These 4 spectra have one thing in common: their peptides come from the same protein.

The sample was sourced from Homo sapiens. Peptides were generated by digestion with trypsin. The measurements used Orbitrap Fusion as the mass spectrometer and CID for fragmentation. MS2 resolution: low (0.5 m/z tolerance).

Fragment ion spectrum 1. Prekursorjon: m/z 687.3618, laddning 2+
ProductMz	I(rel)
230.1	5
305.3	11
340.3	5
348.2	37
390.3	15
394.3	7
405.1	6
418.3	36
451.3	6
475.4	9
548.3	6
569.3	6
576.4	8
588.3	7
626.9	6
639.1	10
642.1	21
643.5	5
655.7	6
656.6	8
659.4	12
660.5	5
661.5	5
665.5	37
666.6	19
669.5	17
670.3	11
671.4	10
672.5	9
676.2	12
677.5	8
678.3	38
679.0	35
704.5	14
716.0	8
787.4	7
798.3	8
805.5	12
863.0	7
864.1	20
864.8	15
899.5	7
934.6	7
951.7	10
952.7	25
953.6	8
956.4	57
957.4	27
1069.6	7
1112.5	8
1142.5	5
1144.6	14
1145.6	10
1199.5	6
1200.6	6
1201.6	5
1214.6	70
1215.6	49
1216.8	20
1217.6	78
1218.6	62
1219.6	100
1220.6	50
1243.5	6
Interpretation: [TMTpro]-LGTQTFC[Carbamidomethyl]SR - very high
Fragment ions:
a1: 390.3
y3-NH3: 405.1
b1: 418.3
b2: 475.4
a3: 548.3
y4: 569.3
b3: 576.4
prec-H2O++: 678.3
b4: 704.5
b5-H2O: 787.4
y6: 798.3
b5: 805.5
y7: 899.5
b6-H2O: 934.6
b6: 952.7
b6 isotope: 953.6
y8: 956.4
y8 isotope: 957.4
b7: 1112.5
b8: 1199.5

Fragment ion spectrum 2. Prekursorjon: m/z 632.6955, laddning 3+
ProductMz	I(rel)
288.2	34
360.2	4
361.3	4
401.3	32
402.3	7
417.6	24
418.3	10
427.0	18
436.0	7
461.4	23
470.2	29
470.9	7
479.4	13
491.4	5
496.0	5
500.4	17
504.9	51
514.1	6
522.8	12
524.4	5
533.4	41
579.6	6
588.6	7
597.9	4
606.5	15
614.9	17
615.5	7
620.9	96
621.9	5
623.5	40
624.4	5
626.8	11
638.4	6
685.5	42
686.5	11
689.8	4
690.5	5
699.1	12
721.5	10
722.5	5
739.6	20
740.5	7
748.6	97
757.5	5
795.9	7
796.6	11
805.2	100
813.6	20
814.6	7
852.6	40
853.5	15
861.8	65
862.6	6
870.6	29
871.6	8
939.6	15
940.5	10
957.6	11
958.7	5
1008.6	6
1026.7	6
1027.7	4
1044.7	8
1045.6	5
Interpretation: [TMTpro]-WFTLSSGQGQVLLR - very high
Fragment ions:
y2: 288.2
y3: 401.3
y3 isotope: 402.3
b4++ or y8-H2O++: 427.0
y8++: 436.0
y9++: 479.4
b1: 491.4
y4: 500.4
y10++: 522.8
b7-H2O++: 533.4
y11++: 579.6
b8++: 606.5
prec-H2O+++: 626.8
b2: 638.4
y6: 685.5
y6 isotope: 686.5
b10++: 699.1
b3-H2O: 721.5
b3-H2O isotope: 722.5
b11-H2O++ or b3: 739.6
b11++: 748.6
b12++: 805.2
y7: 813.6
y7 isotope: 814.6
b4: 852.6
b4 isotope: 853.5
b13++: 861.8
y8: 870.6
y8 isotope: 871.6
b5: 939.6
b5 isotope: 940.5
y9: 957.6
y9 isotope: 958.7
b6-H2O: 1008.6
b6: 1026.7
b6 isotope: 1027.7
y10: 1044.7
y10 isotope: 1045.6

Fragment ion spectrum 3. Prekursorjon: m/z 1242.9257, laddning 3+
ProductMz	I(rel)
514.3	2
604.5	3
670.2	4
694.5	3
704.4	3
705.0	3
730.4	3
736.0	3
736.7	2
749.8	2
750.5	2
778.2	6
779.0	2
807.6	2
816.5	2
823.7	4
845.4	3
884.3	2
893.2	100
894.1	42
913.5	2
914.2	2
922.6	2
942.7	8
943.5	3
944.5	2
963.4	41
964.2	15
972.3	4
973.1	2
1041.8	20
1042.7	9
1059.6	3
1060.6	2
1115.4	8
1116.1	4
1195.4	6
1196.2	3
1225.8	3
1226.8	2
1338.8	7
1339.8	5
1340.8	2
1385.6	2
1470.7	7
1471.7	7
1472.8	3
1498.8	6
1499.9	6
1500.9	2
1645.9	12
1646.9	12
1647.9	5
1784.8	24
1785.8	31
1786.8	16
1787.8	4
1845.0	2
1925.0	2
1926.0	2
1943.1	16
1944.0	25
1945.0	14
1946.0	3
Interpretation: [TMTpro]-ILYLDSSEIC[Carbamidomethyl]FPTVPGC[Carbamidomethyl]PGAWDVDSENPQR - very high
Fragment ions:
y4: 514.3
b3: 694.5
y6: 730.4
y13++: 736.0
b4: 807.6
y7: 845.4
y16++: 893.2
b5: 922.6
y17++: 942.7
y19++: 1041.8
y9: 1059.6
y9 isotope: 1060.6
y20++: 1115.4
b8: 1225.8
b8 isotope: 1226.8
b9: 1338.8
b9 isotope: 1339.8
y13: 1470.7
y13 isotope: 1471.7
b10: 1498.8
b10 isotope: 1499.9
b11: 1645.9
b11 isotope: 1646.9
y16: 1784.8
y16 isotope: 1785.8
b14: 1943.1

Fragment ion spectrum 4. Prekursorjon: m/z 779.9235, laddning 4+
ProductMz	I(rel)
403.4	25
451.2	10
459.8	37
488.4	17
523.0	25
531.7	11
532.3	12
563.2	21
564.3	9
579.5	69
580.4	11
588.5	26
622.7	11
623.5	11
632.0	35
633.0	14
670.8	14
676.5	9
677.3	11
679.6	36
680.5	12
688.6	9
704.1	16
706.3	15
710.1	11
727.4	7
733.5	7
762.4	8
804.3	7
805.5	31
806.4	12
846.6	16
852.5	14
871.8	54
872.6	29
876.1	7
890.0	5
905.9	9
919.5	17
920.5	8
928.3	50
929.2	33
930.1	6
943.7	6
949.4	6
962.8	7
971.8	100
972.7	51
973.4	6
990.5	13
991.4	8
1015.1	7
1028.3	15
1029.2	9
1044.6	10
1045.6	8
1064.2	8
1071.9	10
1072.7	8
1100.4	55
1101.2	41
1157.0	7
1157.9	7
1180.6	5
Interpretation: [TMTpro]-GEGTGVLGSLSLPLSELLVADQLC[Carbamidomethyl]LDR - very high
Fragment ions:
y3: 403.4
y4: 563.2
y4 isotope: 564.3
b11++: 632.0
y5: 676.5
b5: 706.3
y6: 804.3
b6: 805.5
b6 isotope: 806.4
y15++: 871.8
y7: 919.5
y7 isotope: 920.5
y16++: 928.3
y17-H2O++: 962.8
y17++: 971.8
y8: 990.5
y8 isotope: 991.4
y18++: 1028.3
b9-H2O: 1044.6
b9-H2O isotope: 1045.6
b19++: 1064.2
y19++: 1071.9
y20++: 1100.4

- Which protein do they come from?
  Extended synaptotagmin-1 (ESYT1, Q9BSJ8).

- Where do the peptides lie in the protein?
  LGTQTFCSR (364-372), ILYLDSSEICFPTVPGCPGAWDVDSENPQR (595-624), GEGTGVLGSLSLPLSELLVADQLCLDR (867-893), WFTLSSGQGQVLLR (894-907).

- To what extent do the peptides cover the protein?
  80 out of 1104 residues (7%).